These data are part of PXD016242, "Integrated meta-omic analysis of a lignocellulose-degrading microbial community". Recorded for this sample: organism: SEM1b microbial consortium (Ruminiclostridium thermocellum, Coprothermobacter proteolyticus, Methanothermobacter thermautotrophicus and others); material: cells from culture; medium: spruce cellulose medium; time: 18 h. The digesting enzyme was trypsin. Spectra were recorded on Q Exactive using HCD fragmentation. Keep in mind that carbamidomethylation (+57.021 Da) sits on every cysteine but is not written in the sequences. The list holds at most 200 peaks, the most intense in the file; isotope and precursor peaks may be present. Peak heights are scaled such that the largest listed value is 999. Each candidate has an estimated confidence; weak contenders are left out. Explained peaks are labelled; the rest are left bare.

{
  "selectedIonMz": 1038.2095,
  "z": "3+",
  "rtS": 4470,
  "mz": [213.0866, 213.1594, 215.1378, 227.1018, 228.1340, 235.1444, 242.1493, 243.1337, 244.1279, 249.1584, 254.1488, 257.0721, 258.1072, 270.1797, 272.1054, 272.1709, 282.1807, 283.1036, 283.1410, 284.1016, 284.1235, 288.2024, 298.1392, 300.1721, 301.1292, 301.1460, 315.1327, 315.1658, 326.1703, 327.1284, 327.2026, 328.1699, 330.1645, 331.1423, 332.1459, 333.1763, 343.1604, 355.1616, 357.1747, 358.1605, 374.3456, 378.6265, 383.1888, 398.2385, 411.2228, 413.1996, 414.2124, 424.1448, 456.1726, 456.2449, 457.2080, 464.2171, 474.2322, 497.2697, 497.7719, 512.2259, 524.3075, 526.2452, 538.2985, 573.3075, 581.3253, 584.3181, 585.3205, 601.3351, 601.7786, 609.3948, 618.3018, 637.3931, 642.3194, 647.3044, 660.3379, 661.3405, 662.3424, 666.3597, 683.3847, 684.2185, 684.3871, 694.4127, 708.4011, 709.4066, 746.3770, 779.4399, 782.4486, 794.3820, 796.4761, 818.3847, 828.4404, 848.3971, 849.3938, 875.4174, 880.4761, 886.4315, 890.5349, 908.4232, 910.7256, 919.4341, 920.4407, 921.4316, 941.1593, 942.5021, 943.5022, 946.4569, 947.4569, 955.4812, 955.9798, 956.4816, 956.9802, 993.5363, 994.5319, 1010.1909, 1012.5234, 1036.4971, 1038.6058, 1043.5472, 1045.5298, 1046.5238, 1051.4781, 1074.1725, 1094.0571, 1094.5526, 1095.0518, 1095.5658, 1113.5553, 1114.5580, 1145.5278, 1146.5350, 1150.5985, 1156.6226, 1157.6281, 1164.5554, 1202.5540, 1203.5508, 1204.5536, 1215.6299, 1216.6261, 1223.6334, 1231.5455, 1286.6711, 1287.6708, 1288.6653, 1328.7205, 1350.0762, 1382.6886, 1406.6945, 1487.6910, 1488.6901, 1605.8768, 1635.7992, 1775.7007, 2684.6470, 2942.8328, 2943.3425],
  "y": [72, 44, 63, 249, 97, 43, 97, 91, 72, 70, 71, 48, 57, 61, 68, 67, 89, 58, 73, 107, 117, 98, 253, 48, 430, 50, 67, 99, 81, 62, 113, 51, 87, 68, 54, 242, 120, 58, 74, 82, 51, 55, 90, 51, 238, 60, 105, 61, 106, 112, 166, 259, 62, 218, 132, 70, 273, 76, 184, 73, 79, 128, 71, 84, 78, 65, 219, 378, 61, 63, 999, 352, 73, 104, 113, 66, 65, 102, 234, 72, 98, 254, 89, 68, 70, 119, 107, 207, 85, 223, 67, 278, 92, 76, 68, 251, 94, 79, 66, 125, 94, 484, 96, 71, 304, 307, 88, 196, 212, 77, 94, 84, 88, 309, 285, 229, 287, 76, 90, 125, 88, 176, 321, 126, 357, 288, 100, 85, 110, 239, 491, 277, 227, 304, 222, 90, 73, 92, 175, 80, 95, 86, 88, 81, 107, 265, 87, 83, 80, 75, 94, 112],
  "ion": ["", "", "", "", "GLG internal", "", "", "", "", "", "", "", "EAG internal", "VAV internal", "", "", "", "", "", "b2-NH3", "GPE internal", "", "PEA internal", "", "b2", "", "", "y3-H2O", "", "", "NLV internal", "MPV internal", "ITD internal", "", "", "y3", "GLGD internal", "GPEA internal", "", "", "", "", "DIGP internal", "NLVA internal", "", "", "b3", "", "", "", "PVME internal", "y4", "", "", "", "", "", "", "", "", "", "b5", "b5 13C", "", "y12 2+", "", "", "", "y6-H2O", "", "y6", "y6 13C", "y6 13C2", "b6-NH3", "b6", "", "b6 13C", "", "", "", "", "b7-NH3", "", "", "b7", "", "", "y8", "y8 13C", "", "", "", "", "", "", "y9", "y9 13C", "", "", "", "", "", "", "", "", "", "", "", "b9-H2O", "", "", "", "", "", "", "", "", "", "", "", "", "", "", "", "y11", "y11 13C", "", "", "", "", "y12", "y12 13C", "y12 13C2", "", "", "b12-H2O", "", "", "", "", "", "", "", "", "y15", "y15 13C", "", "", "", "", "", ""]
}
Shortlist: {"WNLVAVITDGTAVLGLGDIGPEAGMPVMEGK selected as M+2": "90%"}
Molecular formula: C138H224N34O43S2 | Monoisotopic mass: 3109.5828 Da | Cleavages seen: 13 of 30 | Organism: Acetivibrio thermocellus